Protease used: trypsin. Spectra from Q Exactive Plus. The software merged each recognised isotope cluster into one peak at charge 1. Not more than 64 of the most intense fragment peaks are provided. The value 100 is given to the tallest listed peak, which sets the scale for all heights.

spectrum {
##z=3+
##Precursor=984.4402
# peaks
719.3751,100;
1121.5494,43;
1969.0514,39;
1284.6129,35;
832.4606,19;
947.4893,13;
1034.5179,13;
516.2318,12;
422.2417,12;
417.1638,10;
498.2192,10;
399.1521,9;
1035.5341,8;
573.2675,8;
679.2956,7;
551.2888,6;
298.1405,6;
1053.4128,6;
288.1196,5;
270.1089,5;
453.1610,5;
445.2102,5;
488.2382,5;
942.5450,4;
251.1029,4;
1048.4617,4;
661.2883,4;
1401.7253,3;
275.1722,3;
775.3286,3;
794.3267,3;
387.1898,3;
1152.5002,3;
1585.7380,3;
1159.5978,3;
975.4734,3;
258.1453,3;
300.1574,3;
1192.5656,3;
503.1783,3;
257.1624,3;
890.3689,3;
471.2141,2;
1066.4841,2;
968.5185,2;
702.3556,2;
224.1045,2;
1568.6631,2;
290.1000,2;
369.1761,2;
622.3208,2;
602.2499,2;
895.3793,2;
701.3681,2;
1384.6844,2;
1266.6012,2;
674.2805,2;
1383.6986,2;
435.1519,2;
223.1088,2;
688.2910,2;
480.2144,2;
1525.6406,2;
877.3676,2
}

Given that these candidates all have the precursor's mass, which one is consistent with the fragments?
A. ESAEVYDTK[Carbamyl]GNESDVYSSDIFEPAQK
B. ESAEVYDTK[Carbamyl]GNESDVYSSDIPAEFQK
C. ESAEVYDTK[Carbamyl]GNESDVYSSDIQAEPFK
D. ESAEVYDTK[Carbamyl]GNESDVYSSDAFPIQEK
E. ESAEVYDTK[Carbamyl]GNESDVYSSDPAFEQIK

Chosen: B (ESAEVYDTK[Carbamyl]GNESDVYSSDIPAEFQK). b and y ions matched in the spectrum: 17 for A, 20 for B, 16 for C, 15 for D and 15 for E.

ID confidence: fairly confident
Identified fragments:
int(YS-CO): 223.1088
int(YS): 251.1029
y2-H2O: 257.1624
y2-NH3: 258.1453
b3-H2O: 270.1089
y2: 275.1722
b3: 288.1196
int(SSD): 290.1000
int(PAE): 298.1405
int(AEV): 300.1574
int(SAEV): 387.1898
b4-H2O: 399.1521
b4: 417.1638
y3: 422.2417
int(PAEF): 445.2102
int(YSSD): 453.1610
a5: 488.2382
b5-H2O: 498.2192
b5: 516.2318
y4: 551.2888
int(PAEFQ): 573.2675
y5: 622.3208
b6-H2O: 661.2883
b6: 679.2956
y6-H2O: 701.3681
y6-NH3: 702.3556
y6: 719.3751
b7: 794.3267
y7: 832.4606
b8-H2O: 877.3676
b8: 895.3793
y8: 947.4893
y9: 1034.5179
b9-H2O: 1048.4617
b9: 1066.4841
y10: 1121.5494
y11-H2O: 1266.6012
y11: 1284.6129
y12: 1383.6986
b14: 1568.6631
y14: 1585.7380